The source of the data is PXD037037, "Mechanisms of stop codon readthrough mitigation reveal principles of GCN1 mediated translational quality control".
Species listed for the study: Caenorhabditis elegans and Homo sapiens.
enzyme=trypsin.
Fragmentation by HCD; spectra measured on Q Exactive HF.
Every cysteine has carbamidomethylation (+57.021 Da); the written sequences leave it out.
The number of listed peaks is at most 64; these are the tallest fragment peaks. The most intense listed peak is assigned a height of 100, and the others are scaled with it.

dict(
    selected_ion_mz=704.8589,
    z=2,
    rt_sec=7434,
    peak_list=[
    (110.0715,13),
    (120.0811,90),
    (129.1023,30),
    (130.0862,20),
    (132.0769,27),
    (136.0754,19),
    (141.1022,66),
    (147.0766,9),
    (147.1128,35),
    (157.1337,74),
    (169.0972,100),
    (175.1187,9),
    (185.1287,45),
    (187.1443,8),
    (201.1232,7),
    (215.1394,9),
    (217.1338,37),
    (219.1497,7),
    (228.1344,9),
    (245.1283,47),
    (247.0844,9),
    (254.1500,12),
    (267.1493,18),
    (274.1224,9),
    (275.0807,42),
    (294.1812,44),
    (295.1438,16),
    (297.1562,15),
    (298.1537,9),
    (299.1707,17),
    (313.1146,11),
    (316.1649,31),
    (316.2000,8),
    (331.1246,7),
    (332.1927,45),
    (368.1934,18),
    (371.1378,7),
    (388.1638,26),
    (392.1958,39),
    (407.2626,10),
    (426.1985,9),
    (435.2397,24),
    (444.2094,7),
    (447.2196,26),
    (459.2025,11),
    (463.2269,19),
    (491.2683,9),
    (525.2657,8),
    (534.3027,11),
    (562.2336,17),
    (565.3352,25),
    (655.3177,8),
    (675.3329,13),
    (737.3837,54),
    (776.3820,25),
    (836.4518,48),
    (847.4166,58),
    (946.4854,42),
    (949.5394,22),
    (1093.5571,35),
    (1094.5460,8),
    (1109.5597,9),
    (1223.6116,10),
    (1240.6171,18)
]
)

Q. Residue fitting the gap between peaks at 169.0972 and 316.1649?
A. It works out to 147.0677, which fits phenylalanine (F) (residue mass 147.0684).

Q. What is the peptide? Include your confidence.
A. APFFVATLDDGQK (prob. 0.99)

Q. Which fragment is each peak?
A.
immonium F	120.0811
y1-H2O	129.1023
y1-NH3	130.0862
a2	141.1022
y1	147.1128
b2	169.0972
internal TL-CO	187.1443
internal TL	215.1394
internal PF-CO	217.1338
internal PF	245.1283
internal FF-CO	267.1493
internal FF	295.1438
b3-H2O	298.1537
b3	316.1649
y3	332.1927
internal PFF	392.1958
y4	447.2196
internal PFFV	491.2683
y6	675.3329
y7	776.3820
y8	847.4166
y9	946.4854
y10	1093.5571
y11	1240.6171